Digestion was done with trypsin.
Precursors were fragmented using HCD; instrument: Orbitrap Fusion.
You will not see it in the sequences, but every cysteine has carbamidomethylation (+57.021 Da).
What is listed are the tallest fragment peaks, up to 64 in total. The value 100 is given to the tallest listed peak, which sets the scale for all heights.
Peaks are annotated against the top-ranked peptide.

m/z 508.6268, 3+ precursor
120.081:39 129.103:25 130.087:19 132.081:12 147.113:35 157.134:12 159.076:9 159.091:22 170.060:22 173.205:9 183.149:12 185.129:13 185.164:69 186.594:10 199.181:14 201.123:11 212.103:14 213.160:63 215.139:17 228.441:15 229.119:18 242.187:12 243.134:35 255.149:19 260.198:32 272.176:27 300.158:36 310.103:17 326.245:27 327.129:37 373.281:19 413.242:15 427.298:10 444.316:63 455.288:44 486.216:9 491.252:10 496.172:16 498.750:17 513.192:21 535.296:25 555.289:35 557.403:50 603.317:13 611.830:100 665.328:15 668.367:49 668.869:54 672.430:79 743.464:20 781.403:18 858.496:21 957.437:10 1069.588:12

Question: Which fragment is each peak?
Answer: 129.103 y1-H2O, 130.087 y1-NH3, 147.113 y1, 157.134 IA-CO internal, 185.129 IA internal, 185.164 a2, 201.123 DI-CO internal, 212.103 PN internal, 213.160 b2, 215.139 LE-CO internal, 229.119 DI internal, 242.187 y2-H2O, 243.134 LE internal, 260.198 y2, 300.158 ADI internal, 326.245 b3, 327.129 PND internal, 373.281 y3, 413.242 DIAL internal, 427.298 y4-NH3, 444.316 y4, 455.288 b4, 513.192 PNDAD internal, 535.296 y10²⁺, 557.403 y5, 672.430 y6, 743.464 y7, 781.403 b7, 858.496 y8, 1069.588 y10

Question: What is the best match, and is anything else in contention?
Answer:
1. LVLEPNDADIALLK - 99%

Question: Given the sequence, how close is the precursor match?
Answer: Theoretical m/z 508.6275; mass error -1.4 ppm.